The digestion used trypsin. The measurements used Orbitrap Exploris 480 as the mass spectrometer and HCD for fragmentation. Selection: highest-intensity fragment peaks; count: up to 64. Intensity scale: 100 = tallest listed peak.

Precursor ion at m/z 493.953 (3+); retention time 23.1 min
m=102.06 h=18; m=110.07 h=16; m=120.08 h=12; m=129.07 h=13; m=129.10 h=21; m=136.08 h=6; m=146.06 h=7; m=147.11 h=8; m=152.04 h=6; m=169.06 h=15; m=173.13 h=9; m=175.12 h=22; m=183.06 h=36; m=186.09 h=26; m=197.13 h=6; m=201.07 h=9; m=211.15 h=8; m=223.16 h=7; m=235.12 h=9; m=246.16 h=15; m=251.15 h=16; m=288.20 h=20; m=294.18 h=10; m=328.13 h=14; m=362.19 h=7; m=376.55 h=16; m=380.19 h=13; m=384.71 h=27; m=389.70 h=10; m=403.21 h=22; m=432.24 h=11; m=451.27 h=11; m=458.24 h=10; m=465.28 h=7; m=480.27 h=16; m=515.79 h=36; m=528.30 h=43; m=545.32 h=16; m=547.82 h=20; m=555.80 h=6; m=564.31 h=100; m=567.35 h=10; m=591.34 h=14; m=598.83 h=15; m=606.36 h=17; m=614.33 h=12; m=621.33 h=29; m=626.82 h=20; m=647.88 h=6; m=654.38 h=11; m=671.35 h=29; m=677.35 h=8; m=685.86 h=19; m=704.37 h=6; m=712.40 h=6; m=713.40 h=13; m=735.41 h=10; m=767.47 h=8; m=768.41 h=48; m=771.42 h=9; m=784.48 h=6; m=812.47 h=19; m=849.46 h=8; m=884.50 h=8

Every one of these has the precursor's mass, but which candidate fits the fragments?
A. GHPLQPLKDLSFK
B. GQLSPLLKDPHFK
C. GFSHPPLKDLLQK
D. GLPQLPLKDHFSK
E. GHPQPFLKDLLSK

Result: B, GQLSPLLKDPHFK. Tally of matched b and y ions: 2 for A, 9 for B, 1 for C, 2 for D and 1 for E.

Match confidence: 0.99
Assigned peaks: 110.07: H immonium; 120.08: F immonium; 129.10: y(1)-18; 147.11: y(1); 169.06: b(2)-17; 186.09: b(2); 294.18: y(2); 528.30: y(4); 547.82: y(9)(2+); 591.34: y(10)(2+); 647.88: y(11)(2+); 771.42: y(6); 884.50: y(7)